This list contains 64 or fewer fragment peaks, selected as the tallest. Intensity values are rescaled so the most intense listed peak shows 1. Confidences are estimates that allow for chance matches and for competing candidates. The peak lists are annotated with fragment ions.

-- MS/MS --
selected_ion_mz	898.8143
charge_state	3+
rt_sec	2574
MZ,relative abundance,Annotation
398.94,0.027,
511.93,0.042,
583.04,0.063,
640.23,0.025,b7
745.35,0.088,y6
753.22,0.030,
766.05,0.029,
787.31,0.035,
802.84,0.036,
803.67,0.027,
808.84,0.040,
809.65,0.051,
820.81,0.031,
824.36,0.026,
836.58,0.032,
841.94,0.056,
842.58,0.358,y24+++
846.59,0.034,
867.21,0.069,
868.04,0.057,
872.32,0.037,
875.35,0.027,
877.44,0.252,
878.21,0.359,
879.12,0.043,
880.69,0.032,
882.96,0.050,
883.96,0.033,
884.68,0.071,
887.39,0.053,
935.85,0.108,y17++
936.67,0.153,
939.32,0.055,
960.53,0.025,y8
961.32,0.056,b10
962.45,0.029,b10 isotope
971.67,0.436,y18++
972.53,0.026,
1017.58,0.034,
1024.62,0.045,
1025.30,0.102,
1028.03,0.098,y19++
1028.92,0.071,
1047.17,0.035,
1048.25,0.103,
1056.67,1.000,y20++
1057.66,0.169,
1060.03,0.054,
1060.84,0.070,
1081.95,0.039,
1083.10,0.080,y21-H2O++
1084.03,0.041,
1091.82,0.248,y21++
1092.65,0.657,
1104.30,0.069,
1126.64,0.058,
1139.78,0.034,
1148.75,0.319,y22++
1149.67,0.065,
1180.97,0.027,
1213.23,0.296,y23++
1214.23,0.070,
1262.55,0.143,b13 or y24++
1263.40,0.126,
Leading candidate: AVVELAGIADITSKSLGSNTPINM(ox)VR + a sodium ion in place of a proton (+21.982 Da) (site open) [highly likely]
Source protein: Small ribosomal subunit protein uS5 (rpsE, A0A2T5IP79)
Position in protein: 113-138
Taxon: Trichococcus patagoniensis

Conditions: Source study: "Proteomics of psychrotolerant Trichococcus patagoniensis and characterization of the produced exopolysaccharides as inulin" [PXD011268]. Sample species: Trichococcus patagoniensis. Cells lysed by French press; 40 µg protein run briefly on SDS gel, Coomassie stained, reduced and carbamidomethylated, cut into 4 slices, in-gel trypsin digestion; nanoLC–LTQ-Orbitrap XL MS/MS. Sample conditions: strain: DSM 18806T; material: cells; treatment: growth at 0 °C; extract: French press lysate, in-gel tryptic digest; fraction: gel slice d. The digesting enzyme was trypsin. The experiment used CID for fragmentation. Fragments were measured at unit resolution, so match them within 0.5 m/z.